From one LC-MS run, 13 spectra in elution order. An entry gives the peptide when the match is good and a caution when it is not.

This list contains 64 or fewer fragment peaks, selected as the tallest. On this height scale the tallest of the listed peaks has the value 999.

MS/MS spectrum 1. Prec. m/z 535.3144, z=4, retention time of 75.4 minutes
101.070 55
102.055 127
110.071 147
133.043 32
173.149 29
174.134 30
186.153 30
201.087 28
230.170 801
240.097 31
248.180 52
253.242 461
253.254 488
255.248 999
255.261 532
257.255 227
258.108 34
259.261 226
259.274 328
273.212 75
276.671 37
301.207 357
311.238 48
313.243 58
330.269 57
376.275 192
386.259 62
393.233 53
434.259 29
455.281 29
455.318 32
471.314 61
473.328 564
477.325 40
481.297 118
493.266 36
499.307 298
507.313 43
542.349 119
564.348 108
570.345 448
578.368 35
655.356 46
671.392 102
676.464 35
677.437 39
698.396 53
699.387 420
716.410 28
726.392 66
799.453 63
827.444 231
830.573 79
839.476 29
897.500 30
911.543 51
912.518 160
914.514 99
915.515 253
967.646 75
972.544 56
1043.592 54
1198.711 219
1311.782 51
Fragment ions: 101.070 imm. Q, 102.055 imm. E, 110.071 imm. H, 133.043 imm. C(cam), 230.170 whole tag, 273.212 a1, 301.207 b1, 376.275 y1, 455.318 y2-H2O, 471.314 a3, 473.328 y2, 481.297 b3-H2O, 499.307 b3, 542.349 a4, 570.345 b4, 655.356 C[Carbamidomethyl]HK[TMT6plex] internal, 671.392 a5, 699.387 b5, 726.392 AC[Carbamidomethyl]HK[TMT6plex] internal, 799.453 a6, 827.444 b6, 967.646 y4, 1198.711 y6
Likeliest peptide: [TMT6plex]-APTAEQIAC[Carbamidomethyl]HK[TMT6plex]PK[TMT6plex] (near certain, 99%)
Modifications: a TMT 6/10/11-plex tag on the N-terminus, carbamidomethylation on C9, a TMT 6/10/11-plex tag on K11 and a TMT 6/10/11-plex tag on K13 | Monoisotopic mass: 2137.2286 Da

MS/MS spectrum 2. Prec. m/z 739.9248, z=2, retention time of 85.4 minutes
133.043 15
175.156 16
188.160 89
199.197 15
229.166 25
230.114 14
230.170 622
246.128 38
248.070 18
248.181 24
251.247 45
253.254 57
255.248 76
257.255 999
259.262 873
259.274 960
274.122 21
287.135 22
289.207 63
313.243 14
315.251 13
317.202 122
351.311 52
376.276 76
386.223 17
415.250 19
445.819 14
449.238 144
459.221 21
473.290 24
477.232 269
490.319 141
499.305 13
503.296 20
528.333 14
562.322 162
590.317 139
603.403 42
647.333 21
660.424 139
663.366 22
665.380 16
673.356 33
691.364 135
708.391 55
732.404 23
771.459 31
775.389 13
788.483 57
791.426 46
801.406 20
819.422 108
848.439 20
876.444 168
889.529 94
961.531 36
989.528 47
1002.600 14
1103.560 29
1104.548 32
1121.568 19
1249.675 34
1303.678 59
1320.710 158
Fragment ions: 133.043 imm. C(cam), 230.170 whole tag, 287.135 TQG internal, 289.207 a1, 317.202 b1, 376.276 y1, 449.238 a2, 459.221 b2-H2O, 473.290 y2-NH3, 477.232 b2, 490.319 y2, 562.322 a3, 590.317 b3, 603.403 y3, 660.424 y4, 663.366 a4, 673.356 b4-H2O, 691.364 b4, 771.459 y5-NH3, 788.483 y5, 791.426 a5, 801.406 b5-H2O, 819.422 b5, 876.444 b6, 889.529 y6, 961.531 a7, 989.528 b7
Likeliest peptide: [TMT6plex]-SC[Carbamidomethyl]ITQGINK[TMT6plex] (likely, 75%) / other (long shot, 25%)

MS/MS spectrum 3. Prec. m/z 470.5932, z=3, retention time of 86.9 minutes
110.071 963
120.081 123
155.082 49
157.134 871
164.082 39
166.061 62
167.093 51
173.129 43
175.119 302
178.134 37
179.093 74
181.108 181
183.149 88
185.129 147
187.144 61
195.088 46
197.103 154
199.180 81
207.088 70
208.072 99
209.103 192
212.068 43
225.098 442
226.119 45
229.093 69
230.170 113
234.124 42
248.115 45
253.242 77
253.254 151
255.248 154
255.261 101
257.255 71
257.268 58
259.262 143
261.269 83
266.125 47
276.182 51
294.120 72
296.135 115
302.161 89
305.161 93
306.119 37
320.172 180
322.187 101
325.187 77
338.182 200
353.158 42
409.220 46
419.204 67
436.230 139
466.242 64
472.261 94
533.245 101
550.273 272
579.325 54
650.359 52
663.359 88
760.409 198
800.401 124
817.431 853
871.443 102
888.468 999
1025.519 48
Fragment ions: 110.071 imm. H, 120.081 imm. F, 155.082 GP internal, 157.134 a2, 175.119 y1, 181.108 HA-CO internal, 185.129 b2, 197.103 SH-CO internal, 207.088 SH-H2O internal, 209.103 HA internal, 225.098 SH internal, 226.119 AGP internal, 229.093 NN internal, 266.125 HAG internal, 296.135 SHA internal, 305.161 y2-NH3, 320.172 LSH-H2O internal, 322.187 y2, 325.187 PLN internal, 338.182 LSH internal, 353.158 SHAG internal, 409.220 y7^2, 419.204 y3-NH3, 436.230 y3, 533.245 y4-NH3, 550.273 y4, 650.359 b7, 663.359 y5, 760.409 y6, 800.401 y7-NH3, 817.431 y7, 871.443 y8-NH3, 888.468 y8, 1025.519 y9
Likeliest peptide: ALLSHAGPLNNFR (near certain, 99%)
Modifications: none | Monoisotopic mass: 1408.7575 Da

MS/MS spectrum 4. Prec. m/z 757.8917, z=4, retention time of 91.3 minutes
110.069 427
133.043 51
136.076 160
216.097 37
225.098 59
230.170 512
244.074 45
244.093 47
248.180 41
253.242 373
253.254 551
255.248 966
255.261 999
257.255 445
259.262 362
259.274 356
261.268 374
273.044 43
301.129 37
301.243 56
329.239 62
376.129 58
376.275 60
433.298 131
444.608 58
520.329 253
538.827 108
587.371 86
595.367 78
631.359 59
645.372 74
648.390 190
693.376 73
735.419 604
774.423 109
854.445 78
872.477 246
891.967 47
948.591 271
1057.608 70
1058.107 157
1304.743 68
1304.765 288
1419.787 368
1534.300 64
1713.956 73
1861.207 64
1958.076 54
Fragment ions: 110.069 imm. H, 133.043 imm. C(cam), 136.076 imm. Y, 230.170 whole tag, 301.243 a1, 329.239 b1, 376.129 C[Carbamidomethyl]TN internal, 376.275 y1, 433.298 y2, 520.329 y3, 538.827 b5^2, 595.367 b6^2, 631.359 y4-NH3, 648.390 y4, 735.419 y5, 774.423 b9^2, 854.445 b10^2, 872.477 y6, 948.591 b4, 1304.765 b7, 1419.787 b8
Likeliest peptide: [TMT6plex]-VK[TMT6plex]FDQIDN[Deamidated]QC[Carbamidomethyl]TNAYHSQSGK[TMT6plex] (very likely, 95%)
Modifications: a TMT 6/10/11-plex tag on the N-terminus, a TMT 6/10/11-plex tag on K2, deamidation on N8, carbamidomethylation on C10 and a TMT 6/10/11-plex tag on K20 | Monoisotopic mass: 3027.5329 Da

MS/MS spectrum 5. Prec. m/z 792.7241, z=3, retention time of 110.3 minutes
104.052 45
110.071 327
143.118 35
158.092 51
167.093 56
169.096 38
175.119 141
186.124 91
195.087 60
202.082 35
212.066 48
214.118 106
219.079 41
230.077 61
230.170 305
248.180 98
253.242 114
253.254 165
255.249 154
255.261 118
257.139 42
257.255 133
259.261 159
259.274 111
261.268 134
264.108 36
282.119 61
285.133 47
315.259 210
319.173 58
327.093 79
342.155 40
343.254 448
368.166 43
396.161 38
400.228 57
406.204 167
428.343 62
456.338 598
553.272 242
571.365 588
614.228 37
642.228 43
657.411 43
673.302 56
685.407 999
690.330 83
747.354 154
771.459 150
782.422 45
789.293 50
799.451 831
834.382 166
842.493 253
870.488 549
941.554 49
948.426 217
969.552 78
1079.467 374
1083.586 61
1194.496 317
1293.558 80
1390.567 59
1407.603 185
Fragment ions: 104.052 imm. M, 110.071 imm. H, 158.092 y1-NH3, 167.093 GH-CO internal, 175.119 y1, 186.124 VN-CO internal, 195.087 GH internal, 202.082 NS internal, 214.118 VN internal, 230.077 N[Deamidated]N internal, 230.170 whole tag, 257.139 HF-CO internal, 264.108 SGH-H2O internal, 282.119 SGH internal, 285.133 HF internal, 315.259 a1, 319.173 y3, 342.155 GHF internal, 343.254 b1, 396.161 NSGH internal, 406.204 y4, 428.343 a2, 456.338 b2, 553.272 y5, 571.365 b3, 657.411 a4, 673.302 y6-NH3, 685.407 b4, 690.330 y6, 747.354 y7, 771.459 a5, 782.422 b5-NH3, 799.451 b5, 834.382 y8, 842.493 a6, 870.488 b6, 948.426 y9, 969.552 b7, 1079.467 y10, 1194.496 y11, 1293.558 y12, 1390.567 y13-NH3, 1407.603 y13
Likeliest peptide: [TMT6plex]-IIN[Deamidated]NNAVNVDMNSGHFSGSR (near certain, 98%)
Modifications: a TMT 6/10/11-plex tag on the N-terminus and deamidation on N3 | Monoisotopic mass: 2375.1491 Da

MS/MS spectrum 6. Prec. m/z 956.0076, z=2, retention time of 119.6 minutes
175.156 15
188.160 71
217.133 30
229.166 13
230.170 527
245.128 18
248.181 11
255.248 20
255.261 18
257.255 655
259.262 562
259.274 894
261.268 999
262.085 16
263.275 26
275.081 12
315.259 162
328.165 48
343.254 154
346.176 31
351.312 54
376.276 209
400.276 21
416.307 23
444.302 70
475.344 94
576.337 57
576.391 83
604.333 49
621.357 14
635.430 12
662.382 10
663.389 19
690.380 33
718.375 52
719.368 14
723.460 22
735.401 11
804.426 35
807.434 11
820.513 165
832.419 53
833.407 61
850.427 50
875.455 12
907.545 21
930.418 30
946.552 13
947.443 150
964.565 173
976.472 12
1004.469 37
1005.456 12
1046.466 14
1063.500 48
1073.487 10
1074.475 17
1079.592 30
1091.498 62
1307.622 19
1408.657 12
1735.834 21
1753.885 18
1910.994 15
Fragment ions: 230.170 whole tag, 315.259 a1, 328.165 PFT-H2O internal, 343.254 b1, 346.176 PFT internal, 376.276 y1, 416.307 a2, 444.302 b2, 475.344 y2, 576.337 a3, 576.391 y3, 604.333 b3, 690.380 a4, 718.375 b4, 723.460 y4, 804.426 a5, 820.513 y5, 832.419 b5, 907.545 y6, 930.418 b6-NH3, 946.552 y7-H2O, 947.443 b6, 964.565 y7, 976.472 a7, 1004.469 b7, 1063.500 a8, 1073.487 b8-H2O, 1074.475 b8-NH3, 1079.592 y8, 1091.498 b8, 1910.994 prec
Likeliest peptide: [TMT6plex]-LTC[Carbamidomethyl]NNN[Deamidated]GSPFTVK[TMT6plex] (near certain, 99%)
Modifications: a TMT 6/10/11-plex tag on the N-terminus, carbamidomethylation on C3, deamidation on N6 and a TMT 6/10/11-plex tag on K13 | Monoisotopic mass: 1909.9973 Da

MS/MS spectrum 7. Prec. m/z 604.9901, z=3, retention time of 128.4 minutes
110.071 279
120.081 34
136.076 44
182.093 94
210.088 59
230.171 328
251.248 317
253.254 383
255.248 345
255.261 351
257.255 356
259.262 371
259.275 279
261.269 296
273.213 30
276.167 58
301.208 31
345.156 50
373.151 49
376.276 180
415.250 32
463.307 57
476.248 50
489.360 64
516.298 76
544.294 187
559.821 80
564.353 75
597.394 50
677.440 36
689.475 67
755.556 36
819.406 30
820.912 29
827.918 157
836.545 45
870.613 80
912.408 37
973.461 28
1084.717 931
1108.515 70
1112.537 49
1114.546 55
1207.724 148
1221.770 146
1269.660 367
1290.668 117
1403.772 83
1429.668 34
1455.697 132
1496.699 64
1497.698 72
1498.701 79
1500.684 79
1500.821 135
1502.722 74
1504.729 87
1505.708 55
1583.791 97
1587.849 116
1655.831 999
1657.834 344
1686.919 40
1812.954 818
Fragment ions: no ion series assigned
Likeliest peptide: unassigned

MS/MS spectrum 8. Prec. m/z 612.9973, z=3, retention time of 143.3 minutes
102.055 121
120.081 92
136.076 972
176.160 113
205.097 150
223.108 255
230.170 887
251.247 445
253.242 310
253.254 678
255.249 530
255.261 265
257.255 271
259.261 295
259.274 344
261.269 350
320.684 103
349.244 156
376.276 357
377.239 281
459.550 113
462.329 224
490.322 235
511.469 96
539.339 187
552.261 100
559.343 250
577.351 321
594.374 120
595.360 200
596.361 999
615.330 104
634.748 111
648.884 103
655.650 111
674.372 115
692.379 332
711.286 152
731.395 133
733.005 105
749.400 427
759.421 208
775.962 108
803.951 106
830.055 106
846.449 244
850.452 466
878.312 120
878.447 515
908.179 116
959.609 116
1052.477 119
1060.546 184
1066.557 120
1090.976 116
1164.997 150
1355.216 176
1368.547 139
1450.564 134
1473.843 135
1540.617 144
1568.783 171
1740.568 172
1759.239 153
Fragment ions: 102.055 imm. E, 120.081 imm. F, 136.076 imm. Y, 230.170 whole tag, 349.244 a1, 376.276 y1, 377.239 b1, 462.329 a2, 490.322 b2, 539.339 y2, 559.343 b3-H2O, 577.351 b3, 596.361 y3, 674.372 b4-H2O, 692.379 b4, 731.395 b5-H2O, 749.400 b5, 759.421 y4, 846.449 y5, 850.452 a6, 878.447 b6, 1060.546 b8-H2O
Likeliest peptide: [TMT6plex]-FLSN[Deamidated]GELSYGYK[TMT6plex] (near certain, 99%)
Modifications: a TMT 6/10/11-plex tag on the N-terminus, deamidation on N4 and a TMT 6/10/11-plex tag on K12 | Monoisotopic mass: 1835.9711 Da

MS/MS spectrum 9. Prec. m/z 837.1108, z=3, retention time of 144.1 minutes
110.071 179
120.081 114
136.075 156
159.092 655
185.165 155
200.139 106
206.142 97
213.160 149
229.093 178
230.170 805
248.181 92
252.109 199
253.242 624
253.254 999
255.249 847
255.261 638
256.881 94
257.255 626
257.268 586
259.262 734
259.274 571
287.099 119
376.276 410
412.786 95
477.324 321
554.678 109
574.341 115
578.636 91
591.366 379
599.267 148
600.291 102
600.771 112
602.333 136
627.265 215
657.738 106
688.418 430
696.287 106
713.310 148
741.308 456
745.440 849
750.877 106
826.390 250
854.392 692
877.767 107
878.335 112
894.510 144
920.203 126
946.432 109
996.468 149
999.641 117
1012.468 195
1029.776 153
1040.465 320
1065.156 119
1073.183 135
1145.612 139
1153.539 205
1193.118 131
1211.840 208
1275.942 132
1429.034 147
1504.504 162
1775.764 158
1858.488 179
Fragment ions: 110.071 imm. H, 120.081 imm. F, 159.092 imm. W, 229.093 b2, 230.170 whole tag, 287.099 GDN internal, 376.276 y1, 477.324 y2, 574.341 y3-NH3, 591.366 y3, 599.267 a5, 627.265 b5, 688.418 y4, 713.310 a6, 741.308 b6, 745.440 y5, 826.390 a7, 854.392 b7, 1012.468 a8, 1040.465 b8
Likeliest peptide: NNFNHNIWIVIGDNLGPNTK[TMT6plex] (near certain, 99%)
Modifications: a TMT 6/10/11-plex tag on K20 | Monoisotopic mass: 2508.3076 Da

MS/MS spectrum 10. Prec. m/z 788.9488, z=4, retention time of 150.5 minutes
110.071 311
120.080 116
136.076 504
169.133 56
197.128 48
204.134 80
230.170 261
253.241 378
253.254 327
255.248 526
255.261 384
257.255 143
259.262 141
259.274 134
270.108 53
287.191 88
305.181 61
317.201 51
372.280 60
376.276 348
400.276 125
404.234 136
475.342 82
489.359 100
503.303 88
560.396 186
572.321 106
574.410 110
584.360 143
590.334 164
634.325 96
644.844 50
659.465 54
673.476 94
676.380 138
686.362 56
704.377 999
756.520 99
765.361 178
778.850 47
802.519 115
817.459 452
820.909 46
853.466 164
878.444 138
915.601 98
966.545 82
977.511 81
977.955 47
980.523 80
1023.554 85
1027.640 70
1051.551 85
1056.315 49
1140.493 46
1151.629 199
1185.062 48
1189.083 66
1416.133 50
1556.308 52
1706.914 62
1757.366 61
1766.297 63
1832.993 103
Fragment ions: 110.071 imm. H, 136.076 imm. Y, 169.133 PV-CO internal, 197.128 PV internal, 230.170 whole tag, 317.201 b1, 376.276 y1, 404.234 b2, 489.359 y2, 503.303 b3, 560.396 y3, 572.321 b4-H2O, 590.334 b4, 659.465 y4, 676.380 a5, 686.362 b5-H2O, 704.377 b5, 756.520 y5, 817.459 b6, 980.523 b7, 1051.551 b8
Likeliest peptide: [TMT6plex]-SSVSNIYAIGDVLHDRPELTPVAIK[TMT6plex] (likely, 75%) / other (long shot, 25%)

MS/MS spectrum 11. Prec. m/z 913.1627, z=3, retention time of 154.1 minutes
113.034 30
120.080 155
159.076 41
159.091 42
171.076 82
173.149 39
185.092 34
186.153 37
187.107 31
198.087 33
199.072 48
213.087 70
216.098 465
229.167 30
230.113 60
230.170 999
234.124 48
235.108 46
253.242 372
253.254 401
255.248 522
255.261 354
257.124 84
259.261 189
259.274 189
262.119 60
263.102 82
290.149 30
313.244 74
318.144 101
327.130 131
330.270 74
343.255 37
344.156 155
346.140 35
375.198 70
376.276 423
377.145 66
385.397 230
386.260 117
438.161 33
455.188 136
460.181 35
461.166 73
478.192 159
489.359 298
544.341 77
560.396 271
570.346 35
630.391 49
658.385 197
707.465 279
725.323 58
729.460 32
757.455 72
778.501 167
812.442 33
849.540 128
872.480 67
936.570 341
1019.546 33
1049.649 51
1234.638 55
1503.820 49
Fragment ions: 120.080 imm. F, 159.091 imm. W, 198.087 b2-H2O, 199.072 b2-NH3, 216.098 b2, 230.113 SAA internal, 230.170 whole tag, 290.149 AAF internal, 327.130 PDN internal, 346.140 b3-NH3, 376.276 y1, 377.145 NFD internal, 455.188 PDNQ internal, 460.181 b4-H2O, 461.166 b4-NH3, 478.192 b4, 489.359 y2, 560.396 y3, 570.346 K[TMT6plex]PD internal, 658.385 NWK[TMT6plex] internal, 707.465 y4, 757.455 VNWK[TMT6plex] internal, 778.501 y5, 849.540 y6, 936.570 y7, 1049.649 y8, 1234.638 b8
Likeliest peptide: TNFDVNWK[TMT6plex]PDNQISAAFALK[TMT6plex] (near certain, 99%)
Modifications: a TMT 6/10/11-plex tag on K8 and a TMT 6/10/11-plex tag on K20 | Monoisotopic mass: 2736.4641 Da

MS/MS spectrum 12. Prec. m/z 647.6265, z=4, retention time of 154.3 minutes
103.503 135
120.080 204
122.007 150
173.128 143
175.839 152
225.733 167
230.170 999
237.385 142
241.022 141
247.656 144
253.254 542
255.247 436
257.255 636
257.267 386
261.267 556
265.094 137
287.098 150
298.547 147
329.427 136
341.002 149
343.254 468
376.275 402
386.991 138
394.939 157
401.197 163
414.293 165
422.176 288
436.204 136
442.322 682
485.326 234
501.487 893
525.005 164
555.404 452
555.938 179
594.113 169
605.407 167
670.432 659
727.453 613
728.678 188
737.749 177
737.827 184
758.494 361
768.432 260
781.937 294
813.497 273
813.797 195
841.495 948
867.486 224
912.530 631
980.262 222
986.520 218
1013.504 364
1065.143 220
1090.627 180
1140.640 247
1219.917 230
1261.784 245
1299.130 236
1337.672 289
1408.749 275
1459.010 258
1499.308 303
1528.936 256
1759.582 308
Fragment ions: 120.080 imm. F, 230.170 whole tag, 287.098 N[Deamidated]GN internal, 343.254 b1, 376.275 y1, 442.322 b2, 555.404 b3, 670.432 b4, 727.453 b5, 758.494 y5, 781.937 y12^2, 813.497 a6, 841.495 b6, 912.530 b7
Likeliest peptide: [TMT6plex]-LVIN[Deamidated]GNAITVFGERDPTAIK[TMT6plex] (near certain, 99%)
Modifications: a TMT 6/10/11-plex tag on the N-terminus, deamidation on N4 and a TMT 6/10/11-plex tag on K20 | Monoisotopic mass: 2586.4787 Da

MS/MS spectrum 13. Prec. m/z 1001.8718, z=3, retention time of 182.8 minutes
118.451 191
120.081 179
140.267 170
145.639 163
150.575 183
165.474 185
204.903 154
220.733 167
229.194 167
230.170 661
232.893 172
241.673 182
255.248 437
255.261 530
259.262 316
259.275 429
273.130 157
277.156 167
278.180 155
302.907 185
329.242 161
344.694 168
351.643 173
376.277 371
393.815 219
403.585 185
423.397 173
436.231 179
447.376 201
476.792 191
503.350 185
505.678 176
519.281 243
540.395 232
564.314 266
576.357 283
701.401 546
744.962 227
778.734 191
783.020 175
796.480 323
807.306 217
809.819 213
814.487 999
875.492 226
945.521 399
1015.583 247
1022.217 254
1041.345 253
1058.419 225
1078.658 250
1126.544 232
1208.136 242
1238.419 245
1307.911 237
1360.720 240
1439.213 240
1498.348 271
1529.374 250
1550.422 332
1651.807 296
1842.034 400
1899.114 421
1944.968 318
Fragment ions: 230.170 whole tag, 329.242 b1, 376.277 y1, 576.357 y3, 701.401 b5, 796.480 b6-H2O, 814.487 b6, 945.521 b7, 1944.968 y17-NH3
Likeliest peptide: [TMT6plex]-VVDASIMPAMVSGNLN[Deamidated]GPTIMVAEK[TMT6plex] (toss-up, 50%) / [TMT6plex]-VVDASIMPAMVSGN[Deamidated]LNGPTIMVAEK[TMT6plex] (long shot, 10%) / other (toss-up, 40%)

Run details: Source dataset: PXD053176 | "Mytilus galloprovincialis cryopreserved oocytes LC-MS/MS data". Sample origin: Mytilus galloprovincialis. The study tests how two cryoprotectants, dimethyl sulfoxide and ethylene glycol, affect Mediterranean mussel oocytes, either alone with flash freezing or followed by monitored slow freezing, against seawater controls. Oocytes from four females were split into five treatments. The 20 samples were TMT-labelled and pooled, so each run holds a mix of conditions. The sample: material: oocytes; multiplexed conditions: seawater control, DMSO 1.5 M, ethylene glycol 1.5 M, each cryoprotectant with flash freezing or monitored slow freezing; fraction: 6. The peptides come from proteins digested with trypsin. What were the spectra measured on? LTQ Orbitrap Elite.